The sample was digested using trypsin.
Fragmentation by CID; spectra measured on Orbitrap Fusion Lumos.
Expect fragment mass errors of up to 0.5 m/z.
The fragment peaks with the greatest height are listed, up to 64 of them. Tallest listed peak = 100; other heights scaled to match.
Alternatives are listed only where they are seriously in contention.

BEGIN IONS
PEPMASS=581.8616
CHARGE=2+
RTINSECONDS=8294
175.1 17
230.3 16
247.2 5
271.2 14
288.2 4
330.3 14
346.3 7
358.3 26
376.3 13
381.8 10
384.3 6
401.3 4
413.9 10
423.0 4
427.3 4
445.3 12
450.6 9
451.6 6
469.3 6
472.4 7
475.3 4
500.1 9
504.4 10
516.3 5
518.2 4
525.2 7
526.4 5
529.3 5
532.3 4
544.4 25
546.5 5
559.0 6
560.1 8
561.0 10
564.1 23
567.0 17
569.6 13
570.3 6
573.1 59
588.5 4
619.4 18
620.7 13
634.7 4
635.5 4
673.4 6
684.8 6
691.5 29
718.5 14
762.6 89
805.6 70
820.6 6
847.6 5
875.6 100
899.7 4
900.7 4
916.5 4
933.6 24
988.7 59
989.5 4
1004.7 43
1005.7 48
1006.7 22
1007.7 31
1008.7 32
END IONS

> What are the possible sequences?
(tmt)-QSVFAILR
Assignment confidence: firm

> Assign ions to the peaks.
175.1: y1 +R, 288.2: y2 +L, 401.3: y3 +I, 472.4: y4 +A, 619.4: y5 +F, 718.5: y6 +V, 805.6: y7 +S, 358.3: b1 +(tmt)-Q, 445.3: b2 +S, 544.4: b3 +V, 691.5: b4 +F, 762.6: b5 +A, 875.6: b6 +I, 988.7: b7 +L, 271.2: y2-NH3, 384.3: y3-NH3, 427.3: b2-H2O, 673.4: b4-H2O, 330.3: a1, 516.3: a3, 847.6: a6, 573.1: precursor-H2O²⁺, 989.5: b7 iso1